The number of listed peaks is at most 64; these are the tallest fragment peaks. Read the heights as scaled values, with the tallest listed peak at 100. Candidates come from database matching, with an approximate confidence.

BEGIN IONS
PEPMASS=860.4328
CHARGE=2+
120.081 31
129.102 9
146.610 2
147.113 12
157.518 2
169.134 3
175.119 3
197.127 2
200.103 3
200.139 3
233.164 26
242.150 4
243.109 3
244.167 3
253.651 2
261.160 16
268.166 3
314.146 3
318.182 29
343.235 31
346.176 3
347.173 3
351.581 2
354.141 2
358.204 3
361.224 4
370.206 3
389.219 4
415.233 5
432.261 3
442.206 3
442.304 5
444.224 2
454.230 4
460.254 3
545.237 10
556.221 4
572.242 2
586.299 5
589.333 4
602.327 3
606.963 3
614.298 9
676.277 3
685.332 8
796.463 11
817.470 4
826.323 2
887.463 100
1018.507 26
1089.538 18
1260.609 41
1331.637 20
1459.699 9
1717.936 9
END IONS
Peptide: FLGAAGNAMPTSC[Carbamidomethyl]VPVK [0.99]
Calculated monoisotopic mass: 1718.8484 Da; Share of listed intensity explained: 82%; Bonds covered: 11 of 16; Residues the ladder does not order: F1-L2, G6-N7, P10-S12, P15-V16
Matched peaks: imm F = 120.081; y1-H2O = 129.102; y1 = 147.113; int. VP-CO = 169.134; int. VP = 197.127; int. GAA = 200.103; a2 = 233.164; int. LGA = 242.150; int. AGN = 243.109; b2 = 261.160; int. AAGN = 314.146; b3 = 318.182; y3 = 343.235; a4 = 361.224; b4 = 389.219; a5 = 432.261; y4 = 442.304; b5 = 460.254; int. PTSC[Carbamidomethyl]V = 545.237; y5 = 602.327; b7-NH3 = 614.298; b8-NH3 = 685.332; y8 = 887.463; y9 = 1018.507; y10 = 1089.538; y12 = 1260.609; y13 = 1331.637; y15 = 1459.699

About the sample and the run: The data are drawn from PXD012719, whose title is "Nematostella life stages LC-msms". Organism of origin: Nematostella vectensis. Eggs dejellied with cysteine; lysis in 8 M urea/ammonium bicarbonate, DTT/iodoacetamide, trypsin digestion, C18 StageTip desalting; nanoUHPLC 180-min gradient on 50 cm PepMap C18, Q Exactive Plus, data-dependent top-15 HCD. Proteins were proteolysed with trypsin. Multiply charged fragments may be listed at their singly charged m/z, since the data were charge-deconvoluted.